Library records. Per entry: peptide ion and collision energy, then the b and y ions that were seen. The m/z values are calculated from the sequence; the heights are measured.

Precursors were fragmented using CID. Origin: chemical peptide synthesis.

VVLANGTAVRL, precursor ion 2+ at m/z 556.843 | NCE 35
(199.1441; 26) [b2]
(280.1818; 1) [y5^2+]
(288.2030; 48) [y2]
(308.6925; 1) [y6^2+]
(312.2282; 27) [b3]
(365.7140; 3) [y7^2+]
(383.2653; 28) [b4]
(387.2714; 21) [y3]
(401.2325; 2) [y8^2+]
(457.7745; 100) [y9^2+]
(458.3085; 100) [y4]
(491.2956; 75) [b10^2+]
(497.3082; 21) [b5]
(507.3087; 10) [y10^2+]
(616.3777; 50) [y6]
(655.3774; 6) [b7]
(726.4145; 7) [b8]
(730.4206; 68) [y7]
(801.4577; 61) [y8]
(825.4828; 24) [b9]
(914.5418; 91) [y9]
(981.5840; 5) [b10]
(1013.6102; 1) [y10]

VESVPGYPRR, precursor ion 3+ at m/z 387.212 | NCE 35
(166.1137; 1) [y2^2+]
(175.1190; 1) [y1]
(214.6400; 1) [y3^2+]
(229.1183; 29) [b2]
(316.1503; 1) [b3]
(331.2201; 1) [y2]
(373.2088; 12) [y6^2+]
(415.2187; 1) [b4]
(422.7430; 4) [y7^2+]
(428.2728; 1) [y3]
(466.2591; 100) [y8^2+]
(493.2587; 1) [b9^2+]
(530.7803; 24) [y9^2+]
(569.2930; 1) [b6]
(591.3362; 1) [y4]
(745.4104; 1) [y6]

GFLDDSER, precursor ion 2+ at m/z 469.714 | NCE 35
(175.1190; 2) [y1]
(205.0972; 36) [b2]
(304.1616; 3) [y2]
(318.1812; 28) [b3]
(367.6694; 30) [y6^2+]
(391.1936; 8) [y3]
(433.2082; 12) [b4]
(441.2036; 94) [y7^2+]
(506.2205; 16) [y4]
(548.2351; 5) [b5]
(621.2474; 84) [y5]
(635.2672; 1) [b6]
(734.3315; 100) [y6]
(764.3098; 2) [b7]
(881.4000; 1) [y7]

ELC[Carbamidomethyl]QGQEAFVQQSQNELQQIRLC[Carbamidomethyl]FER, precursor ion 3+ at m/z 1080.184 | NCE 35
(403.1646; 3) [b3]
(440.7265; 14) [y6^2+]
(451.2299; 1) [y3]
(497.2686; 5) [y7^2+]
(531.2231; 2) [b4]
(561.2979; 9) [y8^2+]
(588.2446; 3) [b5]
(611.2606; 4) [y4]
(625.3271; 12) [y9^2+]
(681.8692; 10) [y10^2+]
(716.3032; 4) [b6]
(724.3447; 5) [y5]
(746.3904; 6) [y11^2+]
(803.4119; 14) [y12^2+]
(845.3458; 5) [b7]
(867.4412; 10) [y13^2+]
(880.4458; 2) [y6]
(910.9572; 47) [y14^2+]
(916.3829; 6) [b8]
(974.9865; 38) [y15^2+]
(993.5298; 1) [y7]
(1039.0159; 100) [y16^2+]
(1063.4513; 9) [b9]
(1088.5500; 17) [y17^2+]
(1121.5884; 1) [y8]
(1162.0842; 97) [y18^2+]
(1162.5198; 97) [b10]
(1197.6028; 80) [y19^2+]
(1249.6470; 1) [y9]
(1258.1034; 1) [b21^2+]
(1262.1240; 65) [y20^2+]
(1290.5784; 3) [b11]
(1314.6454; 1) [b22^2+]
(1326.1533; 23) [y21^2+]
(1354.6641; 75) [y22^2+]
(1362.7311; 1) [y10]
(1418.6934; 33) [y23^2+]
(1468.1949; 1) [b24^2+]
(1491.7737; 1) [y11]
(1505.6689; 1) [b13]
(1532.7162; 2) [b25^2+]
(1605.8165; 1) [y12]
(1633.7275; 1) [b14]
(1747.7704; 1) [b15]
(1876.8130; 1) [b16]
(1989.8971; 1) [b17]